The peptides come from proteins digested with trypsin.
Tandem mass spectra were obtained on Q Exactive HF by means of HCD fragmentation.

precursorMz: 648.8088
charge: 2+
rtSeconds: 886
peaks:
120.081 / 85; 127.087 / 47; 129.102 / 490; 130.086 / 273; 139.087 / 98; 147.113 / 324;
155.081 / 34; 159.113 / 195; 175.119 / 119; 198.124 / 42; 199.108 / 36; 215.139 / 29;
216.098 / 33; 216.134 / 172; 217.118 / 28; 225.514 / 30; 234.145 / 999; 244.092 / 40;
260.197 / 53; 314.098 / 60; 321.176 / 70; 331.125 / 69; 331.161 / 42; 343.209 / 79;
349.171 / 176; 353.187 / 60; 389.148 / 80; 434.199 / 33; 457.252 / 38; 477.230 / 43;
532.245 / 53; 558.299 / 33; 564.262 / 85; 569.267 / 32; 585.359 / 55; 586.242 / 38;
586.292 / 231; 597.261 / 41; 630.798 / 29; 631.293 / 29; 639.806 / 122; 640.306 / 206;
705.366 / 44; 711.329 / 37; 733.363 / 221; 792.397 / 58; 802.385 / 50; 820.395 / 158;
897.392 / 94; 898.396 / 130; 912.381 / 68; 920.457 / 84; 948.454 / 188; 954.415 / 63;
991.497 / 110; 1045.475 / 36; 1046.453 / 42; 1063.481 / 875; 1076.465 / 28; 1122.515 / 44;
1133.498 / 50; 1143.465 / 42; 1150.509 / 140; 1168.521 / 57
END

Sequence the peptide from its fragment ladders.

At charge 2+, a precursor m/z of 648.8088 gives a neutral mass of 1295.603 Da.

The y ions, taken from the C-terminus, build up from water plus a proton (19.018):
y1 147.113: +128.095 = K
y2 234.145: +87.032 = S
y3 349.171: +115.026 = D
y4 477.230: +128.059 = Q
y5 564.262: +87.032 = S
y6 711.329: +147.067 = F
y8 954.415: +243.086 = possibly D + Q, or E + N, or G + W
Intact peptide (MH+) less the final y ion: 342.20 = possibly R + W

From the N-terminus, the b series, with one proton (1.007) as its origin:
b(n) 343.209: +342.202 = a stretch of undetermined residues
b(n) 457.252: +114.043 = N
b(n) 586.292: +129.040 = E
b(n) 733.363: +147.071 = F
b(n) 820.395: +87.032 = S
b(n) 948.454: +128.059 = Q
b(n) 1063.481: +115.027 = D
b(n) 1150.509: +87.028 = S
End of the b ladder to MH+ - H2O: 128.09 = K

So far the sequence reads [gap 342.202]NEFSQDSK, with masses in place of the unread parts.

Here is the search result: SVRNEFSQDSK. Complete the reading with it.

SVR accounts for the 342.202 gap (calc. 342.202).
Whole peptide: calculated 1295.611 Da, measured 1295.603.

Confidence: 0.90
Peak identities: y1 147.113; y2 234.145; y3 349.171; y4 477.230; y5 564.262; y6 711.329; y8 954.415; b3 343.209; b4 457.252; b5 586.292; b6 733.363; b7 820.395; b8 948.454; b9 1063.481; b9^2 532.245; b10 1150.509; y1-H2O 129.102; y1-NH3 130.086; y2-H2O 216.134; y2-NH3 217.118; y3-H2O 331.161; b5-NH3 569.267; b7-H2O 802.385; b9-H2O 1045.475; b9-NH3 1046.453; a2 159.113; a5 558.299; a6 705.366; a7 792.397; a8 920.457; a10 1122.515; prec-H2O^2 639.806; internal-SQ 216.098; internal-NE 244.092; internal-SQD 331.125; imm F 120.081